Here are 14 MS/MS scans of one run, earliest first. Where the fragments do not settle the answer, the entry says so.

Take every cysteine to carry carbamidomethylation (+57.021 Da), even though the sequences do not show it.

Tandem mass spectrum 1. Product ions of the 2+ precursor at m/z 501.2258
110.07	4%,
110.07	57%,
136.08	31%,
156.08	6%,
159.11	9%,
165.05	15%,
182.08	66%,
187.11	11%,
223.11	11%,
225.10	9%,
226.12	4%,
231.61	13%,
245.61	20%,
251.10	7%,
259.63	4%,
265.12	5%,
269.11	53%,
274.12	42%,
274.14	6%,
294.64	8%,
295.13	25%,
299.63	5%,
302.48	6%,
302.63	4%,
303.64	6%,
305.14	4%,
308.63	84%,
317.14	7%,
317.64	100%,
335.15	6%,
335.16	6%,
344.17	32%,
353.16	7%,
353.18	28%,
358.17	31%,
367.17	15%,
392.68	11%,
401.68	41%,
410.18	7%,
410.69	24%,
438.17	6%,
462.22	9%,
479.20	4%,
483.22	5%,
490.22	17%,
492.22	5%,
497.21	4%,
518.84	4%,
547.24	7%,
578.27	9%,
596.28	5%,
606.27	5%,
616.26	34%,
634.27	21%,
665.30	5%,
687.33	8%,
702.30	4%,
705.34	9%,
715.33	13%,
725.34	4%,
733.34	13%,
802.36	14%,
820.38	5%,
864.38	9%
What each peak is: 182.08 -> y1+ +Y; 269.11 -> y2+ +S; 864.38 -> y8+; 225.10 -> b2+ +HS; 353.16 -> b3+ +Q; 490.22 -> b4+ +H; 245.61 -> b4++; 547.24 -> b5+ +G; 274.12 -> b5++; 634.27 -> b6+ +S; 317.64 -> b6++; 733.34 -> b7+ +V; 367.17 -> b7++; 820.38 -> b8+ +S; 410.69 -> b8++; 251.10 -> y2-H2O+; 335.15 -> b3-H2O+; 265.12 -> b5-H2O++; 616.26 -> b6-H2O+; 308.63 -> b6-H2O++; 715.33 -> b7-H2O+; 358.17 -> b7-H2O++; 802.36 -> b8-H2O+; 401.68 -> b8-H2O++; 462.22 -> a4+; 606.27 -> a6+; 705.34 -> a7+; 492.22 -> p-H2O++; 159.11 -> int. SV-CO; 187.11 -> int. SV; 274.14 -> int. SVS; 410.18 -> int. SQHG; 110.07 -> immonium H; 136.08 -> immonium Y
Best candidate: HSQHGSVSY
Match confidence: secure, 99%
Mods: none
Matched intensity: 75%

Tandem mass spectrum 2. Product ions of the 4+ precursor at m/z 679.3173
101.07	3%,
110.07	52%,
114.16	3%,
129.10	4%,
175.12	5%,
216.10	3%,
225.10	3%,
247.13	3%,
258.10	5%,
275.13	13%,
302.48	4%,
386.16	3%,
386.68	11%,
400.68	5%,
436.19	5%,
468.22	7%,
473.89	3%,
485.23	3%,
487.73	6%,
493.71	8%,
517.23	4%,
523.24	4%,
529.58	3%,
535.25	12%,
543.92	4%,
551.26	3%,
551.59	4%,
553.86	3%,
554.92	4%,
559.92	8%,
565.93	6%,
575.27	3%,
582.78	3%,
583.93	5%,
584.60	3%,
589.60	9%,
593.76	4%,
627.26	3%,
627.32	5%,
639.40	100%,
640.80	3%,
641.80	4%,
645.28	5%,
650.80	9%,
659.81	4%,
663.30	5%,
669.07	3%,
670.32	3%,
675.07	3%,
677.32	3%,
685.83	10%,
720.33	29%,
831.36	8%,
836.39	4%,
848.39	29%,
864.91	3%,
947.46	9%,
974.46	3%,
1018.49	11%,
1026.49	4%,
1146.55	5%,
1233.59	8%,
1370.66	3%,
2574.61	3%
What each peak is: 175.12 -> y1+ +R; 535.25 -> y5+; 663.30 -> y6+ +Q; 720.33 -> y7+ +G; 848.39 -> y8+ +Q; 947.46 -> y9+ +V; 1018.49 -> y10+ +A; 1146.55 -> y11+ +Q; 1233.59 -> y12+ +S; 685.83 -> y13++ +H; 275.13 -> b2+ +HH; 400.68 -> b7++; 436.19 -> b8++ +A; 493.71 -> b9++ +D; 593.76 -> b11++ +IS; 216.10 -> y4-NH3++; 517.23 -> y5-H2O+; 831.36 -> y8-NH3+; 677.32 -> y13-NH3++; 386.16 -> b3-H2O+; 645.28 -> b6-H2O+; 247.13 -> a2+; 225.10 -> int. HS; 101.07 -> immonium Q; 110.07 -> immonium H
Best candidate: HHEASTHADISRHSQAVQGQSEGSR isolated at M+2
Match confidence: favoured, 80%
Alternatives: HHEASTHADISRHSQ(deam)AVQGQSEGSR isolated at M+1, outside chance, 10%

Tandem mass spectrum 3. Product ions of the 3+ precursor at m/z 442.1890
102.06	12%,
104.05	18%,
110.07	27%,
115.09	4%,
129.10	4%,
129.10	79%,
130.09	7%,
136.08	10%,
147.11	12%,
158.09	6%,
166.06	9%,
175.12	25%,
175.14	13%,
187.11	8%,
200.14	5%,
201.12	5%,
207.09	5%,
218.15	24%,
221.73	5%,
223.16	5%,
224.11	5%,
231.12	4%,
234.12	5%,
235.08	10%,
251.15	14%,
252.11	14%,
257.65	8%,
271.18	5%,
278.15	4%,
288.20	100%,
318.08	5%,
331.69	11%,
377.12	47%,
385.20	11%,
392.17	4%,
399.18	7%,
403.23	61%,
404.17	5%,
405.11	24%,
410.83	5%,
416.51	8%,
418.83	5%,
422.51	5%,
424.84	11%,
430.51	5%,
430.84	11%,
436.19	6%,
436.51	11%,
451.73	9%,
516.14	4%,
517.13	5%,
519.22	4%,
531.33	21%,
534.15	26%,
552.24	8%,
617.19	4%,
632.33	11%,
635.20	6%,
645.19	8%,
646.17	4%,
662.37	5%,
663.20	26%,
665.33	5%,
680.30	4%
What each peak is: 175.12 -> y1+ +R; 288.20 -> y2+ +L; 403.23 -> y3+ +D; 531.33 -> y4+ +K; 662.37 -> y5+ +M; 331.69 -> y5++; 404.17 -> y9+++; 252.11 -> b2+ +NH; 405.11 -> b3+ +E(al); 534.15 -> b4+ +E; 663.20 -> b5+ +E; 158.09 -> y1-NH3+; 271.18 -> y2-NH3+; 257.65 -> y4-NH3++; 451.73 -> y7-H2O++; 235.08 -> b2-NH3+; 516.14 -> b4-H2O+; 517.13 -> b4-NH3+; 645.19 -> b5-H2O+; 646.17 -> b5-NH3+; 224.11 -> a2+; 377.12 -> a3+; 635.20 -> a5+; 436.19 -> p-H2O+++; 436.51 -> p-NH3+++; 102.06 -> immonium E; 104.05 -> immonium M; 110.07 -> immonium H
Best candidate: NHEEEMKDLR with an aluminium ion in place of three protons (+23.958 Da); the site is not settled
Match confidence: probable, 90%

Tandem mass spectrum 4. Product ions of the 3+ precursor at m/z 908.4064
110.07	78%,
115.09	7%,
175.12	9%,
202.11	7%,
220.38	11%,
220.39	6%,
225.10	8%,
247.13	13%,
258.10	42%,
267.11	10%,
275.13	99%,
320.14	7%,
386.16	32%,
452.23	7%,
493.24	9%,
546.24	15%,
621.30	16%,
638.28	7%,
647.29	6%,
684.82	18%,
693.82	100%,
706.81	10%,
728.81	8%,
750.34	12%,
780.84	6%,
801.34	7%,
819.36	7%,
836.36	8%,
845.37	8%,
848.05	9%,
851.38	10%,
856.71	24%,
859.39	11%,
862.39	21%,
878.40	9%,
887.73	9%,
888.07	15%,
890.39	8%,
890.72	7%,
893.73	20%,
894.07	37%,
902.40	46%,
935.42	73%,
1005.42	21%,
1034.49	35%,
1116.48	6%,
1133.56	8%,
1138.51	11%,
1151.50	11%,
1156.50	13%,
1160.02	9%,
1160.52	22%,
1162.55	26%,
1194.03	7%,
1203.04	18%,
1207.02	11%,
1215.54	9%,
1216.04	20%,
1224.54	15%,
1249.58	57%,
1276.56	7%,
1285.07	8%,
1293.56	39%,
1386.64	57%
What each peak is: 175.12 -> y1+ +R; 493.24 -> y5+; 621.30 -> y6+ +Q; 750.34 -> y7+ +E; 878.40 -> y8+ +Q; 935.42 -> y9+ +G; 1034.49 -> y10+ +V; 859.39 -> y16++; 1160.02 -> y22++; 1224.54 -> y23++ +E; 862.39 -> y24+++ +H; 275.13 -> b2+ +HH; 546.24 -> b5+ +EAA; 819.36 -> b7+ +SW; 890.39 -> b8+ +A; 1005.42 -> b9+ +D; 1151.50 -> y22-NH3++; 1215.54 -> y23-H2O++; 1216.04 -> y23-NH3++; 386.16 -> b3-H2O+; 801.34 -> b7-H2O+; 836.36 -> b15-NH3++; 247.13 -> a2+; 902.40 -> p-NH3+++; 225.10 -> int. HS; 267.11 -> int. HE; 110.07 -> immonium H; 1160.52 -> y22++ isotope
Best candidate: HHEAASWADSSRHSQ(deam)VGQEQSSGSR isolated at M+1
Match confidence: probable, 85%
Mods: deamidation on Q15
Matched intensity: 49%

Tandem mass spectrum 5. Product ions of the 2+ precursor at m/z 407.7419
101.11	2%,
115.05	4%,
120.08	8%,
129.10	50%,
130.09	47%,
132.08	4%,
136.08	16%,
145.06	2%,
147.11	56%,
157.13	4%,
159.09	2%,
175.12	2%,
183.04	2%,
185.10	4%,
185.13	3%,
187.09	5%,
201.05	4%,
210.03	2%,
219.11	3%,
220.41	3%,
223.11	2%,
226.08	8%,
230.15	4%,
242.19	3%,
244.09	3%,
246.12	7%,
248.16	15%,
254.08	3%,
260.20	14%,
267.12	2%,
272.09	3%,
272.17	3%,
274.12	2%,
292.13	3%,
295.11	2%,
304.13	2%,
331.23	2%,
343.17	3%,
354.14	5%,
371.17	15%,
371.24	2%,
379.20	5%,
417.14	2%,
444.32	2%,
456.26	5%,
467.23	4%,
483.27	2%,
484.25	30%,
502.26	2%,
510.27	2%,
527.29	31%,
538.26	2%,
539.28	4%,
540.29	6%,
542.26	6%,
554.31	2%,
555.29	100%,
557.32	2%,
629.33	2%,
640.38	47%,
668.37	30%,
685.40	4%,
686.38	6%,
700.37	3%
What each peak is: 147.11 -> y1+ +K; 260.20 -> y2+ +I; 331.23 -> y3+ +A; 444.32 -> y4+ +I; 185.10 -> b1+ +(fo)-R; 371.17 -> b3+ +GE; 484.25 -> b4+ +I; 555.29 -> b5+ +A; 668.37 -> b6+ +I; 129.10 -> y1-H2O+; 130.09 -> y1-NH3+; 242.19 -> y2-H2O+; 354.14 -> b3-NH3+; 467.23 -> b4-NH3+; 538.26 -> b5-NH3+; 343.17 -> a3+; 456.26 -> a4+; 527.29 -> a5+; 640.38 -> a6+; 157.13 -> int. IA-CO; 185.13 -> int. IA; 101.11 -> immonium K
Best candidate: (fo)-RGEIAIK
Match confidence: favoured, 75%

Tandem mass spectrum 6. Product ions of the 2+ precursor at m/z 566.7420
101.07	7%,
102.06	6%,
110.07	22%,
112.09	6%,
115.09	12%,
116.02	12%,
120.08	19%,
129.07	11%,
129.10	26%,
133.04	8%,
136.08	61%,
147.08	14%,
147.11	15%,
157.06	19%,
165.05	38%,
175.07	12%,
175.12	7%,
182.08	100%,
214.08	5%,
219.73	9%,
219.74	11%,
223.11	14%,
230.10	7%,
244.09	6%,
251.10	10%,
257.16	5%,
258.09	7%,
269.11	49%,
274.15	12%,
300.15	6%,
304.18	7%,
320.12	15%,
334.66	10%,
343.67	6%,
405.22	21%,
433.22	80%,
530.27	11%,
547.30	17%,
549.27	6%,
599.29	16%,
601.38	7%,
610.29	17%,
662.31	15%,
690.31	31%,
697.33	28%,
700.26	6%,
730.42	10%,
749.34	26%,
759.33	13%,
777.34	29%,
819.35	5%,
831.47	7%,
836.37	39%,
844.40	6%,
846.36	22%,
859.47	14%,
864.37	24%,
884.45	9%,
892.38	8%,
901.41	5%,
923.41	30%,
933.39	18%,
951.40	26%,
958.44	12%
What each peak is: 182.08 -> y1+ +Y; 269.11 -> y2+ +S; 700.26 -> y6+; 304.18 -> b2+ +RF; 433.22 -> b3+ +E; 530.27 -> b4+ +P; 690.31 -> b5+ +C; 777.34 -> b6+ +S; 864.37 -> b7+ +S; 951.40 -> b8+ +S; 251.10 -> y2-H2O+; 759.33 -> b6-H2O+; 846.36 -> b7-H2O+; 933.39 -> b8-H2O+; 405.22 -> a3+; 662.31 -> a5+; 749.34 -> a6+; 836.37 -> a7+; 923.41 -> a8+; 147.08 -> int. SS-CO; 157.06 -> int. SS-H2O; 175.07 -> int. SS; 230.10 -> int. PC-CO; 258.09 -> int. PC; 102.06 -> immonium E; 112.09 -> immonium R-NH3; 120.08 -> immonium F; 133.04 -> immonium C(cam); 136.08 -> immonium Y
Best candidate: RFEPCSSSY
Match confidence: secure, 99%
Mods: only the fixed ones
Matched intensity: 63%

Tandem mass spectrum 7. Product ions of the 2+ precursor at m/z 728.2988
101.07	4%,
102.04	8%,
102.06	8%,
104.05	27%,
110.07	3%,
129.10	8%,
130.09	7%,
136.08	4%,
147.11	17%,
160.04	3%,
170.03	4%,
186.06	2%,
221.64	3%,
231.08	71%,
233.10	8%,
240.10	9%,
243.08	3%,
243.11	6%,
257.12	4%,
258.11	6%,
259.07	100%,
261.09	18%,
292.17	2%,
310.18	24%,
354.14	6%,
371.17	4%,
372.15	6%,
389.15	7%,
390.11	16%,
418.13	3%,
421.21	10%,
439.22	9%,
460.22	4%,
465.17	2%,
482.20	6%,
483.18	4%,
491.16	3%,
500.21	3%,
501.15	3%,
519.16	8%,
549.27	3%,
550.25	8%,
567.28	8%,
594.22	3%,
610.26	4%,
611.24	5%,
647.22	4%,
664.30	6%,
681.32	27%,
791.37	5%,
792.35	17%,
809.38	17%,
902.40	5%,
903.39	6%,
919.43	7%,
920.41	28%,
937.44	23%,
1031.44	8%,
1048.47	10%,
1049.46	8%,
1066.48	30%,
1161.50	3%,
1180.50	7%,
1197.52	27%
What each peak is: 147.11 -> y1+ +K; 310.18 -> y2+ +Y; 439.22 -> y3+ +E; 567.28 -> y4+ +Q; 681.32 -> y5+ +N; 809.38 -> y6+ +Q; 647.22 -> b5+; 129.10 -> y1-H2O+; 130.09 -> y1-NH3+; 292.17 -> y2-H2O+; 421.21 -> y3-H2O+; 549.27 -> y4-H2O+; 550.25 -> y4-NH3+; 664.30 -> y5-NH3+; 791.37 -> y6-H2O+; 792.35 -> y6-NH3+; 354.14 -> int. NQE-H2O; 371.17 -> int. QNQ; 372.15 -> int. NQE; 500.21 -> int. QNQE; 101.07 -> immonium Q; 102.06 -> immonium E; 104.05 -> immonium M; 136.08 -> immonium Y
Best candidate: (+26)-CEMEAQNQEYK
Match confidence: probable, 90%
Mods: an acetaldehyde adduct on the N-terminus
Matched intensity: 33%

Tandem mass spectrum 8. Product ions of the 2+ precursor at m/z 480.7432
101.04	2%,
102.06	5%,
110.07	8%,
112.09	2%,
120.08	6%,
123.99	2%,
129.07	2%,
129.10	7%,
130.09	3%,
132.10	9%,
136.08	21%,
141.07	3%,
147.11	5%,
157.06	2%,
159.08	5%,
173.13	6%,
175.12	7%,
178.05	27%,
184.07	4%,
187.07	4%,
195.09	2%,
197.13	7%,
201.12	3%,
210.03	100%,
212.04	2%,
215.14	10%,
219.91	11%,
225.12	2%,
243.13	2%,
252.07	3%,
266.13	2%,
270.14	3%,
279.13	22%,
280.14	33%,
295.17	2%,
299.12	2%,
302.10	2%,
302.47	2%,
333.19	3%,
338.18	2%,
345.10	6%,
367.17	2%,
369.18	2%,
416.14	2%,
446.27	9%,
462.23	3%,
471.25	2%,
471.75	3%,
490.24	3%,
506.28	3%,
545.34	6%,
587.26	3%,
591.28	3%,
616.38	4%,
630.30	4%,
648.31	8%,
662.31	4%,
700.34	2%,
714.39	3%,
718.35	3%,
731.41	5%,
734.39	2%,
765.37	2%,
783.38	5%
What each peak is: 175.12 -> y1+ +R; 333.19 -> y3+ +SA; 446.27 -> y4+ +I; 545.34 -> y5+ +V; 616.38 -> y6+ +A; 731.41 -> y7+ +D; 101.04 -> b1+ +(carb)-G; 345.10 -> b3+ +ED; 416.14 -> b4+ +A; 102.06 -> immonium E; 112.09 -> immonium R-NH3
Best candidate: (carb)-GEDAVISAR
Match confidence: uncertain, 40%

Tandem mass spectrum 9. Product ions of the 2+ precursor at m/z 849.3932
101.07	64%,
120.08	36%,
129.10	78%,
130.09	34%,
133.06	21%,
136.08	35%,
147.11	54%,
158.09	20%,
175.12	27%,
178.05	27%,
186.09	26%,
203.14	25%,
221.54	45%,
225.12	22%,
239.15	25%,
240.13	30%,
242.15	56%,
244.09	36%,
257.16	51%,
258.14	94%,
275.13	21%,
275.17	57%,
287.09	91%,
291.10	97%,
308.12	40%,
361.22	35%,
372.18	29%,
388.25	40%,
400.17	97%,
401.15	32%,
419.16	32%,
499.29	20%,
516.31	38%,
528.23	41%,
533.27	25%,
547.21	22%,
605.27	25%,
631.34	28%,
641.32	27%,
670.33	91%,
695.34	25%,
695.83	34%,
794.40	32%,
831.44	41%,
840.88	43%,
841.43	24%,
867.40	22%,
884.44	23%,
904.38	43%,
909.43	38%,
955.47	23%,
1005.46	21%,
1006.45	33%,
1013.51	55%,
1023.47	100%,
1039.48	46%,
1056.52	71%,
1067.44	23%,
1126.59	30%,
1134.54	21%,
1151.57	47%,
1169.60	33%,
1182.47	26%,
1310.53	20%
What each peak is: 147.11 -> y1+ +K; 275.17 -> y2+ +Q; 388.25 -> y3+ +L; 516.31 -> y4+ +Q; 631.34 -> y5+ +D; 794.40 -> y6+ +Y; 909.43 -> y7+ +D; 1023.47 -> y8+ +N; 1151.57 -> y9+ +K; 291.10 -> b2+ +(fo)-FD; 419.16 -> b3+ +Q; 547.21 -> b4+ +Q; 904.38 -> b7+ +KND; 1067.44 -> b8+ +Y; 1182.47 -> b9+ +D; 1310.53 -> b10+ +Q; 129.10 -> y1-H2O+; 130.09 -> y1-NH3+; 257.16 -> y2-H2O+; 258.14 -> y2-NH3+; 499.29 -> y4-NH3+; 1005.46 -> y8-H2O+; 1006.45 -> y8-NH3+; 1134.54 -> y9-NH3+; 695.34 -> y11-H2O++; 695.83 -> y11-NH3++; 401.15 -> b3-H2O+; 840.88 -> p-NH3++; 242.15 -> int. QL; 244.09 -> int. DQ; 101.07 -> immonium Q; 120.08 -> immonium F; 136.08 -> immonium Y
Best candidate: (fo)-FDQQKNDYDQLQK
Match confidence: probable, 85%
Mods: formylation on the N-terminus
Matched intensity: 55%

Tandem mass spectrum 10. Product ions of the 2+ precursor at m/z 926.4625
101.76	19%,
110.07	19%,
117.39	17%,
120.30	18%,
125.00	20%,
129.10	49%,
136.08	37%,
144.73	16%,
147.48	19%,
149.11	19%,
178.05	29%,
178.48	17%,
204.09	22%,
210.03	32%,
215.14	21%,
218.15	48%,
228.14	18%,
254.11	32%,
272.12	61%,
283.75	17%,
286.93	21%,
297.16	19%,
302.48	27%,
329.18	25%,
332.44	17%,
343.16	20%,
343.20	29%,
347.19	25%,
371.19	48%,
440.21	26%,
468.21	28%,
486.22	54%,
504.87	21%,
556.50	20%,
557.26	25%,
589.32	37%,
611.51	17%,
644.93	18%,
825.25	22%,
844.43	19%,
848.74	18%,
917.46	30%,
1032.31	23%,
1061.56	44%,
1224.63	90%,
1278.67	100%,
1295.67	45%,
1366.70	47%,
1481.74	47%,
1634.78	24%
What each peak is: 218.15 -> y2+ +AK; 347.19 -> y3+ +E; 589.32 -> y5+ +EL; 1061.56 -> y9+; 1224.63 -> y10+ +Y; 1295.67 -> y11+ +A; 1366.70 -> y12+ +A; 1481.74 -> y13+ +D; 272.12 -> b2+ +(fo)-KD; 371.19 -> b3+ +V; 486.22 -> b4+ +D; 557.26 -> b5+ +A; 1634.78 -> b14+; 329.18 -> y3-H2O+; 254.11 -> b2-H2O+; 468.21 -> b4-H2O+; 129.10 -> a1+; 343.20 -> a3+; 917.46 -> p-H2O++; 136.08 -> immonium Y
Best candidate: (fo)-KDVDAAYMNKVELEAK
Match confidence: uncertain, 45%
Alternatives: K(fo)DVDAAYMNKVELEAK, uncertain, 45%

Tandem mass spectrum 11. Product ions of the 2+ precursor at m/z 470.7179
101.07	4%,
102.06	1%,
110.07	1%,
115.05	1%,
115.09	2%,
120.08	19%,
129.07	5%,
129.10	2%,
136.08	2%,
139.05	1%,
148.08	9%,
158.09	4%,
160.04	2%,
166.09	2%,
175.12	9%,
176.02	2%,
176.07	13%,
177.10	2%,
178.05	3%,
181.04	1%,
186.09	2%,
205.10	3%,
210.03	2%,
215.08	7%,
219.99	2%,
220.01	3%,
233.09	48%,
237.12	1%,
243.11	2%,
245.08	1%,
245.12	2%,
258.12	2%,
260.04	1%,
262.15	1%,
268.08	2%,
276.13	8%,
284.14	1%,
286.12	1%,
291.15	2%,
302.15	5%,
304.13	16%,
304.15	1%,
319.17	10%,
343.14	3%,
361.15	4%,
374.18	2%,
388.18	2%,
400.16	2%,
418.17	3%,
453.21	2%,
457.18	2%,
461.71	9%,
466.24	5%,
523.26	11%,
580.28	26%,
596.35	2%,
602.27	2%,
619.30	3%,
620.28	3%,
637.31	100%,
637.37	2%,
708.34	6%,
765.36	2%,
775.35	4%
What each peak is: 175.12 -> y1+ +R; 466.24 -> y3+ +YQ; 523.26 -> y4+ +G; 637.31 -> y5+ +N; 304.13 -> b2+ +K(fo)M(ox); 418.17 -> b3+ +N; 158.09 -> y1-NH3+; 620.28 -> y5-NH3+; 286.12 -> b2-H2O+; 400.16 -> b3-H2O+; 457.18 -> b4-H2O+; 129.10 -> a1+; 276.13 -> a2+; 461.71 -> p-H2O++; 101.07 -> immonium Q; 136.08 -> immonium Y
Best candidate: K(fo)M(ox)NGYQR
Match confidence: favoured, 75%
Alternatives: (fo)-KM(ox)NGYQR, outside chance, 5%

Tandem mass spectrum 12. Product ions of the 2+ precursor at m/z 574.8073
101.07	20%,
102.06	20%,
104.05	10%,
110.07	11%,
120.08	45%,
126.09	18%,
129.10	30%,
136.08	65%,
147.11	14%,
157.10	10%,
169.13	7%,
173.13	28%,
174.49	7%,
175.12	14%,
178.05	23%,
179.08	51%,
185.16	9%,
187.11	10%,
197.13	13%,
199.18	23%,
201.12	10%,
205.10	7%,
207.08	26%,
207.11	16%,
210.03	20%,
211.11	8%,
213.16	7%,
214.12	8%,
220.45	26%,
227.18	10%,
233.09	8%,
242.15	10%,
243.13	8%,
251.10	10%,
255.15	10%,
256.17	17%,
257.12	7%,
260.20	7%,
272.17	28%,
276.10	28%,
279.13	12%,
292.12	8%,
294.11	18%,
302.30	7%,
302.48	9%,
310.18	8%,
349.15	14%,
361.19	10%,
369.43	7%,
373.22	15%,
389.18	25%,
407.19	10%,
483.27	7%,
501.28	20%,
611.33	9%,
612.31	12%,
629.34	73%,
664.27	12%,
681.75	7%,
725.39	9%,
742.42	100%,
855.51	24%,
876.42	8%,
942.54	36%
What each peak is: 175.12 -> y1+ +R; 272.17 -> y2+ +P; 373.22 -> y3+ +T; 501.28 -> y4+ +Q; 629.34 -> y5+ +Q; 742.42 -> y6+ +L; 855.51 -> y7+ +I; 942.54 -> y8+ +S; 207.08 -> b1+ +(carb)-Y; 294.11 -> b2+ +S; 407.19 -> b3+ +I; 255.15 -> y2-NH3+; 483.27 -> y4-H2O+; 611.33 -> y5-H2O+; 612.31 -> y5-NH3+; 725.39 -> y6-NH3+; 276.10 -> b2-H2O+; 389.18 -> b3-H2O+; 179.08 -> a1+; 173.13 -> int. SI-CO; 199.18 -> int. IL-CO; 201.12 -> int. SI; 227.18 -> int. IL; 242.15 -> int. LQ; 257.12 -> int. QQ; 101.07 -> immonium Q; 136.08 -> immonium Y
Best candidate: (carb)-YSILQQTPR
Match confidence: probable, 90%
Mods: carbamylation on the N-terminus
Matched intensity: 59%

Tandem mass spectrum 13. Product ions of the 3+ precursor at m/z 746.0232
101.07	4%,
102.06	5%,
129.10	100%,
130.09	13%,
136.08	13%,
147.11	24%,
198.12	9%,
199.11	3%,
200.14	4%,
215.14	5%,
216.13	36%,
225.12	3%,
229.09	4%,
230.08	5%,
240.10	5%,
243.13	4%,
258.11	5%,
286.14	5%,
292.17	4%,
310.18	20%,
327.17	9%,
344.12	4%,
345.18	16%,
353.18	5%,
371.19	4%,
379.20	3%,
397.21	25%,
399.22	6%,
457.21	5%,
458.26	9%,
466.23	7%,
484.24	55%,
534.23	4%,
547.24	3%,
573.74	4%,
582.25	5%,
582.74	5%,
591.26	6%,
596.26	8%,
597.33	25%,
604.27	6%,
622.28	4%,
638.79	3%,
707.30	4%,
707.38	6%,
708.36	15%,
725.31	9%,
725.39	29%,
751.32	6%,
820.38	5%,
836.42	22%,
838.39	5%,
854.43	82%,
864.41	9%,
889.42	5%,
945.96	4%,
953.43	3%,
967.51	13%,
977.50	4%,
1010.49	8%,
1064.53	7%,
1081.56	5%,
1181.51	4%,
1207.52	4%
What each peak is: 147.11 -> y1+ +K; 310.18 -> y2+ +Y; 397.21 -> y3+ +S; 199.11 -> y3++; 484.24 -> y4+ +S; 597.33 -> y5+ +I; 725.39 -> y6+ +Q; 854.43 -> y7+ +E; 967.51 -> y8+ +I; 1081.56 -> y9+ +N; 216.13 -> b2+ +SK; 345.18 -> b3+ +E; 458.26 -> b4+ +L; 820.38 -> b14++; 129.10 -> y1-H2O+; 130.09 -> y1-NH3+; 292.17 -> y2-H2O+; 379.20 -> y3-H2O+; 466.23 -> y4-H2O+; 707.38 -> y6-H2O+; 708.36 -> y6-NH3+; 836.42 -> y7-H2O+; 1064.53 -> y9-NH3+; 198.12 -> b2-H2O+; 327.17 -> b3-H2O+; 215.14 -> int. LT; 225.12 -> int. EL-H2O; 229.09 -> int. NN; 240.10 -> int. EQ-H2O; 243.13 -> int. EL; 258.11 -> int. EQ; 353.18 -> int. IEQ-H2O; 371.19 -> int. IEQ; 101.07 -> immonium Q; 102.06 -> immonium E; 136.08 -> immonium Y
Best candidate: SKELTTEIDNNIEQISSYK, carrying an aluminium ion in place of three protons (+23.958 Da) at an undetermined site
Match confidence: probable, 90%

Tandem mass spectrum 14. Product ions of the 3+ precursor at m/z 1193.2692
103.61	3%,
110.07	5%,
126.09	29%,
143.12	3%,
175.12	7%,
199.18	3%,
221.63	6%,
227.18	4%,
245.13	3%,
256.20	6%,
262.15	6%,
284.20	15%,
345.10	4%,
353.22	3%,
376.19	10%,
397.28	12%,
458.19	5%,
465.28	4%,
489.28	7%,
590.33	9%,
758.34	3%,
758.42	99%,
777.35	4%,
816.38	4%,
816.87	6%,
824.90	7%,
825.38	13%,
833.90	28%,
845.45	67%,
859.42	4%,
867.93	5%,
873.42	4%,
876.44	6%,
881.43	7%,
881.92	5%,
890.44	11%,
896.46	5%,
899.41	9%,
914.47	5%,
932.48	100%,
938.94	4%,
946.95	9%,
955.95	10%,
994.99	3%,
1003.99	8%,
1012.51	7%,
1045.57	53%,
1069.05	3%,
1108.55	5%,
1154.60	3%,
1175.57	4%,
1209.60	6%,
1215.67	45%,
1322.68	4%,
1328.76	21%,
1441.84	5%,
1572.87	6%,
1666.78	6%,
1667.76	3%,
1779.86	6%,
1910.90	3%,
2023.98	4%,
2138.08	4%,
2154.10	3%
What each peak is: nothing assigned
Best candidate: no reliable match

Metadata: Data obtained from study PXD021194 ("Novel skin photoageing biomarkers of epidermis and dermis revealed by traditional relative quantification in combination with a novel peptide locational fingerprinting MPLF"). Sample: Homo sapiens. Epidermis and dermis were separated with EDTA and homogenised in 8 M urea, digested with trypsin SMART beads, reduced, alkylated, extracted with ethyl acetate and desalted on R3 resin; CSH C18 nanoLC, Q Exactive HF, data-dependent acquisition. Digest: trypsin. Fragmentation was carried out by HCD.